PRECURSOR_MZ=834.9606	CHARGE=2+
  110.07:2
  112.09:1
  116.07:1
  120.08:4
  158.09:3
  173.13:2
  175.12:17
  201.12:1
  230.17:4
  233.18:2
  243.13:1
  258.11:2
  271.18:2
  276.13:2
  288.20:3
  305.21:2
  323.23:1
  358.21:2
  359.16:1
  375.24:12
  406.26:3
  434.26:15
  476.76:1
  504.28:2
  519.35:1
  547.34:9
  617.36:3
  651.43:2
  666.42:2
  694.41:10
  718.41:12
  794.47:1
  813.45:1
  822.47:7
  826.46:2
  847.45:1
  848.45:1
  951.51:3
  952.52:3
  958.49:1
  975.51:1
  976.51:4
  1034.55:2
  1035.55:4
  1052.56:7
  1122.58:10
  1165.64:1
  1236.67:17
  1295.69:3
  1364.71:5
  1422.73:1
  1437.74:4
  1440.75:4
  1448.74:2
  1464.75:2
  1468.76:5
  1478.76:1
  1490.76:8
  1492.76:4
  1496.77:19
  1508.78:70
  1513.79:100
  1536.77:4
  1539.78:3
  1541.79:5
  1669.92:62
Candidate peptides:
- [+304.2071]-ELFQETLESLR: 99%
PTMs: a TMTpro tag on the N-terminus | Chemical formula: C68[13C]7H122N16[15N]2O24 | Intensity explained: 28% | Bonds covered: 10 of 10 | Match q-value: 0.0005 | Protein: Myosin-14 (MYH14, Q7Z406) | Location: 343-353 | Protein's organism: Homo sapiens | Neutral mass: 1667.907 Da
Explained peaks: 175.12 y1; 288.20 y2; 375.24 y3; 504.28 y4; 617.36 y5; 718.41 y6; 847.45 y7; 975.51 y8; 1122.58 y9; 434.26 b1; 547.34 b2; 694.41 b3; 822.47 b4; 951.51 b5; 1052.56 b6; 1165.64 b7; 158.09 y1-NH3; 271.18 y2-NH3; 358.21 y3-NH3; 958.49 y8-NH3; 1034.55 b6-H2O; 406.26 a1; 519.35 a2; 666.42 a3; 794.47 a4; 359.16 internal QET; 112.09 R-NH3 immonium; 120.08 F immonium; 305.21 intact tag

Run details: The sample was taken from Homo sapiens. Proteolysis: trypsin. Source instrument: Q Exactive HF-X. The software merged each recognised isotope cluster into one peak at charge 1.